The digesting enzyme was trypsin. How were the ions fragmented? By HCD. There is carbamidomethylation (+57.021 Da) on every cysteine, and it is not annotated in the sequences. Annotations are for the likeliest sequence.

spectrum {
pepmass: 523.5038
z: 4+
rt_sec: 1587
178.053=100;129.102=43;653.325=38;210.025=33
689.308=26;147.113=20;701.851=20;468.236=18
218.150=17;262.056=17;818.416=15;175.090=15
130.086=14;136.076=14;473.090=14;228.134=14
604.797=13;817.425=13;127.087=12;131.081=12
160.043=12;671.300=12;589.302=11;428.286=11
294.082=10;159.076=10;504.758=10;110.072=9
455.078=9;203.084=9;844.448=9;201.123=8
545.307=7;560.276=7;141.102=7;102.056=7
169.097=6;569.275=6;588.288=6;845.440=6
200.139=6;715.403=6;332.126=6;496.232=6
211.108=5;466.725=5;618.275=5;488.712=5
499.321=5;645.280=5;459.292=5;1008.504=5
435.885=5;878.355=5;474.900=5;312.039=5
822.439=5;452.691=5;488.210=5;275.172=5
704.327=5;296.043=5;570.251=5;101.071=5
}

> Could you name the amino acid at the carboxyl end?
Residue: lysine (K).

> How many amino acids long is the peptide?
It contains 21 residues.

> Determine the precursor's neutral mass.
In daltons, 2089.986, from (m/z − 1.00728) × 4.

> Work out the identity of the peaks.
m/z 147.113: y1 +K
m/z 218.150: y2 +A
m/z 428.286: y4 +PI
m/z 499.321: y5 +A
m/z 822.439: y8 +GHE
m/z 1008.504: y10 +GE
m/z 504.758: y10++
m/z 569.275: y11++ +E
m/z 604.797: y12++ +A
m/z 653.325: y13++ +P
m/z 435.885: y13+++
m/z 701.851: y14++ +P
m/z 468.236: y14+++
m/z 159.076: b2 +AS
m/z 689.308: b7
m/z 129.102: y1-H2O
m/z 130.086: y1-NH3
m/z 200.139: y2-H2O
m/z 201.123: y2-NH3
m/z 560.276: y11-H2O++
m/z 570.251: b6-H2O
m/z 671.300: b7-H2O
m/z 131.081: a2
m/z 102.056: immonium E
m/z 110.072: immonium H

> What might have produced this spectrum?
ASGDKETPPAEGEGHEAPIAK
Certainty: high

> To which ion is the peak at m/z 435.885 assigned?
The peak at m/z 435.885 is assigned to y13+++, which represents the last 13 residues (PAEGEGHEAPIAK), charge 3+.

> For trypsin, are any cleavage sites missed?
The peptide has 1, after K5.

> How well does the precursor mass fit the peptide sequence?
theoretical_mz=523.5052; error=-2.6 ppm.